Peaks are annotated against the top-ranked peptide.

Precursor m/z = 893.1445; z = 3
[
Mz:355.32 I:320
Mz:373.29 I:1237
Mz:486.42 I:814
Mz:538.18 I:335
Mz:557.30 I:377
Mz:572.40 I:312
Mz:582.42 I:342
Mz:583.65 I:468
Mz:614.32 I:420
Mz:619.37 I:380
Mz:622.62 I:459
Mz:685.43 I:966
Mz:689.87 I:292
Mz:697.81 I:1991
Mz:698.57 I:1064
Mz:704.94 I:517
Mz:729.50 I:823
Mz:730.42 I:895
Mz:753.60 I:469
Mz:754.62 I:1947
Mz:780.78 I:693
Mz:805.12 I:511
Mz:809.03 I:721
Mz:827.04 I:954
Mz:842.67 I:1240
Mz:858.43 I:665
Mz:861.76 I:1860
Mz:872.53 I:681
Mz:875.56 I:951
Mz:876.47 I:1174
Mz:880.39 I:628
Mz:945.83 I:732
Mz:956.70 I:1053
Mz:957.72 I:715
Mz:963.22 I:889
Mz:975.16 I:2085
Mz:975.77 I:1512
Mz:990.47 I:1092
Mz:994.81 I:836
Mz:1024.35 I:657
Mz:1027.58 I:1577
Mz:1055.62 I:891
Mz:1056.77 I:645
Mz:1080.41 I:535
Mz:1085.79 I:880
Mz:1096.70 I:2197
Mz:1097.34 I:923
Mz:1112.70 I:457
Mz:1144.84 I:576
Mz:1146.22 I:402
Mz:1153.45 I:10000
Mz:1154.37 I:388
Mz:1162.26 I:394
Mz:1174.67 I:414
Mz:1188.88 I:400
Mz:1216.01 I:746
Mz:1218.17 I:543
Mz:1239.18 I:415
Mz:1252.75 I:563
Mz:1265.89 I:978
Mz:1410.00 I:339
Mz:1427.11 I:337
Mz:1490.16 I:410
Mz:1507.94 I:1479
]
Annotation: y3-H2O 355.32, y3 373.29, y4 486.42, y6 729.50, b12²⁺ 754.62, y7 842.67, b14²⁺ 861.76, b7 875.56, y8 956.70, y8 iso1 957.72, b16²⁺ 975.16, y16²⁺ 994.81, b18²⁺ 1096.70, b19²⁺ 1153.45, b10 or y11-H2O 1265.89, b12 1507.94
ID: YILGQDK(cam)YQVELLTNLDQLPTR
How sure: 0.65
Close rivals: YILGQD(cam)KYQVELLTNLDQLPTR 0.20
Localization is not certain.
Species: Staphylococcus aureus

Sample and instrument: Source organism: Staphylococcus aureus subsp. aureus str. Newman. Sample conditions: strain: Newman; material: cells; medium: chemically defined medium without methionine; treatment: methionine addition after methionine deprivation; dose: 10 mM methionine. For digestion, trypsin was used. Fragments were measured at unit resolution, so match them within 0.5 m/z.